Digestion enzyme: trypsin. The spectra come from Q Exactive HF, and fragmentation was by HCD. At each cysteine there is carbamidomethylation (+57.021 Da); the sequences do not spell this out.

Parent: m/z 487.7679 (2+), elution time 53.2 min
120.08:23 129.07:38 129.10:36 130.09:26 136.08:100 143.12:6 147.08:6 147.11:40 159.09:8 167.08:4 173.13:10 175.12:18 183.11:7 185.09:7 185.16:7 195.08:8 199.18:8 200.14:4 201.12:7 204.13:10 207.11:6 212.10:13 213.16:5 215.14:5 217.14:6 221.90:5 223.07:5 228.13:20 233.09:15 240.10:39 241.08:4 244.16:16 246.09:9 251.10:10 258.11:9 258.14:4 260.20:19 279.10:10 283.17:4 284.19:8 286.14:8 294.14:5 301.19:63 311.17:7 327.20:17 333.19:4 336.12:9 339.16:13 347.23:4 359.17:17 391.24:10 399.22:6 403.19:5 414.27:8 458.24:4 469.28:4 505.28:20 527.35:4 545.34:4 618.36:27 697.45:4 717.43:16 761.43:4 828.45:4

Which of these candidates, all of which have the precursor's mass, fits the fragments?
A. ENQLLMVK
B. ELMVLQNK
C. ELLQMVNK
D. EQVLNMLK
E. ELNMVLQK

D - EQVLNMLK.

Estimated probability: 99%
Explained peaks: y_1-H2O (129.10); y_1-NH3 (130.09); y_1 (147.11); b_2-H2O (240.10); b_2-NH3 (241.08); b_2 (258.11); y_2 (260.20); int VLN (327.20); b_3-H2O (339.16); int LNM (359.17); y_3 (391.24); int VLNM (458.24); y_4 (505.28); y_5 (618.36); y_6 (717.43)
Apparently also in the isolation window: YDGIILPGK, charge 2, m/z 488.28; its peaks: y_2 (204.13); b_2 (279.10); y_3 (301.19); b_3 (336.12); y_5 (527.35); y_7 (697.45)